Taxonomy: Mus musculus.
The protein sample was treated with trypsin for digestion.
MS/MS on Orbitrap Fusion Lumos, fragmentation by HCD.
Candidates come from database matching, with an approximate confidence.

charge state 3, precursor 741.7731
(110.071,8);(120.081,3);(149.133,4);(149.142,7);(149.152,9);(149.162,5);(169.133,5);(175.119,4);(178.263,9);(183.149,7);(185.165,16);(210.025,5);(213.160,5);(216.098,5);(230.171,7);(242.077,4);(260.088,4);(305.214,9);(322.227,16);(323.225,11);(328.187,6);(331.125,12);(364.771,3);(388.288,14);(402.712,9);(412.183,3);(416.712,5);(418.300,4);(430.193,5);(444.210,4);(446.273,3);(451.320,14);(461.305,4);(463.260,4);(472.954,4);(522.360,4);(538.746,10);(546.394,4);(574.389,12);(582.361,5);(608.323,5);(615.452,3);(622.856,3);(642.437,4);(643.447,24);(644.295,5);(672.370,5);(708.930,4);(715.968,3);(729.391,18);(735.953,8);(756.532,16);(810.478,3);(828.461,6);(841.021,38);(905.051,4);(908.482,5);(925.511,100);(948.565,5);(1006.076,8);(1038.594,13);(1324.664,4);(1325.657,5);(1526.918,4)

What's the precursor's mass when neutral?
It is 2222.297 Da, since (m/z − 1.00728) × 3 gives that value.

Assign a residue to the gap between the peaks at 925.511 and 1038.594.
The separation is 113.083, consistent with leucine or isoleucine (L/I) at residue mass 113.084.

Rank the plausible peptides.
VLDSGAPIK(tmtpro)IPVGPETLGR
Reliability: firm, 99%

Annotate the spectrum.
- 925.511: y9
- 841.021: y13++
- 643.447: internal PIK(tmtpro)
- 729.391: y7
- 756.532: internal PIK(tmtpro)I
- 185.165: a2
- 1038.594: y10
- 331.125: internal DSGA
- 305.214: tag ion
- 1006.076: y17++
- 735.953: y11++
- 828.461: y8
- 328.187: b3
- 908.482: y9-NH3
- 672.370: y6
- 948.565: y16++
- 216.098: internal SGA
- 213.160: b2
- 905.051: y15++
- 546.394: internal IK(tmtpro)
- 242.077: internal DSG-H2O
- 175.119: y1
- 463.260: y9++
- 260.088: internal DSG
- 446.273: y4

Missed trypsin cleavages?
The count is 1, after K9.